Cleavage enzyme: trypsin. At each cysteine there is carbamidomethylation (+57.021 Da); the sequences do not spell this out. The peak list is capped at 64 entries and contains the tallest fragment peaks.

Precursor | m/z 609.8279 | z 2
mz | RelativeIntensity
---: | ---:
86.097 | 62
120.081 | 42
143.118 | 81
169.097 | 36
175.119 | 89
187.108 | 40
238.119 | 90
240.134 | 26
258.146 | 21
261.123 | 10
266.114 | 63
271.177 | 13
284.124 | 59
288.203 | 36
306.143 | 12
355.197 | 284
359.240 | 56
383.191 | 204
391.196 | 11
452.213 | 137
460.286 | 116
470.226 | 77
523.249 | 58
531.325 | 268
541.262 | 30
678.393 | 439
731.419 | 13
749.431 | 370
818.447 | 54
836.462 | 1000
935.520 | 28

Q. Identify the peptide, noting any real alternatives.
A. [-17.0265]-QTAVSAFATALR
Match confidence: 0.99

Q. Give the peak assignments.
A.
m/z 175.12: y(1) +R
m/z 288.20: y(2) +L
m/z 359.24: y(3) +A
m/z 460.29: y(4) +T
m/z 531.33: y(5) +A
m/z 678.39: y(6) +F
m/z 749.43: y(7) +A
m/z 836.46: y(8) +S
m/z 284.12: b(3) +[-17.0265]-QTA
m/z 383.19: b(4) +V
m/z 470.23: b(5) +S
m/z 541.26: b(6) +A
m/z 271.18: y(2)-NH3
m/z 731.42: y(7)-H2O
m/z 818.45: y(8)-H2O
m/z 266.11: b(3)-H2O
m/z 452.21: b(5)-H2O
m/z 523.25: b(6)-H2O
m/z 355.20: a(4)
m/z 169.10: int. VS-H2O
m/z 187.11: int. VS
m/z 240.13: int. AVS-H2O
m/z 258.15: int. AVS
m/z 306.14: int. SAF
m/z 391.20: int. AFAT
m/z 86.10: imm L/I
m/z 120.08: imm F